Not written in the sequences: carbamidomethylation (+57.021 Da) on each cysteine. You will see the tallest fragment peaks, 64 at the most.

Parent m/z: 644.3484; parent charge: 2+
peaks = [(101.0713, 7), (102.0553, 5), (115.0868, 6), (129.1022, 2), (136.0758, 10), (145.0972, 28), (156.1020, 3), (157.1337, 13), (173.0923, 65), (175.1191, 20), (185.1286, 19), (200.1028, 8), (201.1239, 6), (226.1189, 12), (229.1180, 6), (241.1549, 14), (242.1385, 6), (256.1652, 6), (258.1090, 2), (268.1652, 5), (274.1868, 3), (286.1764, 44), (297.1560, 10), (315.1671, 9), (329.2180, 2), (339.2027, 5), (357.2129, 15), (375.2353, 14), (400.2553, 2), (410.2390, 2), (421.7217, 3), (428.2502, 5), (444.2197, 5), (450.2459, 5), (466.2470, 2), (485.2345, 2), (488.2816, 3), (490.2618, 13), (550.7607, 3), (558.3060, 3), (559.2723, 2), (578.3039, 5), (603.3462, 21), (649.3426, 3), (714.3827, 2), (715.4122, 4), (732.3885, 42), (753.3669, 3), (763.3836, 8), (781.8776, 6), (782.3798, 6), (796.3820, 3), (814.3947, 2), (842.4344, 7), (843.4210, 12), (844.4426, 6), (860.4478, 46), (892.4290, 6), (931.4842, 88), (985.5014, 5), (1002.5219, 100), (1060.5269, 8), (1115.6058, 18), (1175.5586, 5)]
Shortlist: {"TAIAAQEIDTVR": "almost certain, 99%"}
Mods: none | Chemical formula: C54H94N16O20 | Calculated monoisotopic mass: 1286.6830 Da | Error: -0.6 ppm | Protein match: Circadian input-output histidine kinase CikA (sll5060, Q6ZES0) | Taxon: Synechocystis sp. | Order not fixed by the main ion series: T1-A2
Peak identities:
101.0713,Imm-Q
102.0553,Imm-E
145.0972,a2
157.1337,internal-AI-CO
173.0923,b2
175.1191,y1
185.1286,internal-AI
200.1028,internal-AQ
201.1239,internal-TV
229.1180,internal-ID
256.1652,internal-AIA
258.1090,internal-QE
268.1652,b3-H2O
274.1868,y2
286.1764,b3
329.2180,a4
339.2027,b4-H2O
357.2129,b4
375.2353,y3
400.2553,a5
410.2390,b5-H2O
421.7217,y7-H2O 2+
428.2502,b5
466.2470,y8 2+
490.2618,y4
558.3060,y10 2+
603.3462,y5
714.3827,y6-H2O
732.3885,y6
842.4344,y7-H2O
843.4210,y7-NH3
860.4478,y7
931.4842,y8
985.5014,y9-NH3
1002.5219,y9
1115.6058,y10

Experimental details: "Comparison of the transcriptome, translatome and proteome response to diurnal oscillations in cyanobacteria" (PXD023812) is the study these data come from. The biological material was derived from Synechocystis sp. PCC 6803 substr. GT-I. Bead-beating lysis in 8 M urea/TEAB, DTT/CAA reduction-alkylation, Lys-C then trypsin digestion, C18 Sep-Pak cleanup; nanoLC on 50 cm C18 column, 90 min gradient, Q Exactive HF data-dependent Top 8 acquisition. Sample details: strain: PCC 6803 substrain GT-I; material: cells; medium: BG-11; setting: turbidostat photobioreactor, artificial day-night light regime, 7% CO2. Cleaved with trypsin. MS instrument: Q Exactive HF | fragmentation: HCD.